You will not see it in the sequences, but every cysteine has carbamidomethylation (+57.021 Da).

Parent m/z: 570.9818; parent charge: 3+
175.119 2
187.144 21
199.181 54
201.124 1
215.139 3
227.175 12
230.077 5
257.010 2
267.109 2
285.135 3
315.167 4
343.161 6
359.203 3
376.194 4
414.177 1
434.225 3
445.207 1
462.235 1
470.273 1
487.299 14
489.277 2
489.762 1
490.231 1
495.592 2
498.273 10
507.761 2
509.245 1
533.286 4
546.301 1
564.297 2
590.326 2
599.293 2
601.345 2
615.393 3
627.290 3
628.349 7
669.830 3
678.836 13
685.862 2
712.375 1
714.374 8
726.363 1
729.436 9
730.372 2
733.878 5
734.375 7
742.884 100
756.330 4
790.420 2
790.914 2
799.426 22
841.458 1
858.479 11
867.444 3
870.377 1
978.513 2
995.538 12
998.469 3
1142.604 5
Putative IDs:
- LLGGDLFHENKPSRK, 99%
Modifications: none
Chemical formula: C76H123N23O22
Precursor mass error: +1.3 ppm
Share of listed intensity explained: 77%
Bond coverage: 11 of 14
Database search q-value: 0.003
Specificity: one end was not made by the enzyme
Annotated peaks:
175.119 2 ?
187.144 21 ?
199.181 54 a2
201.124 1 ?
215.139 3 ?
227.175 12 b2
230.077 5 internal GGD
257.010 2 ?
267.109 2 internal HE
285.135 3 internal FH
315.167 4 ?
343.161 6 internal LGGD
359.203 3 ?
376.194 4 ?
414.177 1 internal FHE
434.225 3 ?
445.207 1 ?
462.235 1 ?
470.273 1 y4-NH3
487.299 14 y4
489.277 2 ?
489.762 1 y8-NH3^2+
490.231 1 ?
495.592 2 y13^3+
498.273 10 y8^2+
507.761 2 ?
509.245 1 internal HENK
533.286 4 y14^3+
546.301 1 ?
564.297 2 ?
590.326 2 ?
599.293 2 ?
601.345 2 ?
615.393 3 y5
627.290 3 ?
628.349 7 y10^2+
669.830 3 ?
678.836 13 ?
685.862 2 y11^2+
712.375 1 ?
714.374 8 y12^2+
726.363 1 ?
729.436 9 y6
730.372 2 ?
733.878 5 y13-H2O^2+
734.375 7 y13-NH3^2+
742.884 100 y13^2+
756.330 4 ?
790.420 2 y14-H2O^2+
790.914 2 y14-NH3^2+
799.426 22 y14^2+
841.458 1 y7-NH3
858.479 11 y7
867.444 3 ?
870.377 1 ?
978.513 2 y8-NH3
995.538 12 y8
998.469 3 ?
1142.604 5 y9

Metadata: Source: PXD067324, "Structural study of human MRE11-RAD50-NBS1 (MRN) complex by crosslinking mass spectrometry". Organism: Homo sapiens. The sample: material: purified recombinant MRN complex with ATM and DNA; strain: Expi293F (expression host); treatment: BS3 crosslinking with 80 bp dsDNA, ATP and ATM; extract: in-gel trypsin digest. The proteins underwent trypsin digestion. Recorded on Orbitrap Exploris 480. The software merged each recognised isotope cluster into one peak at charge 1.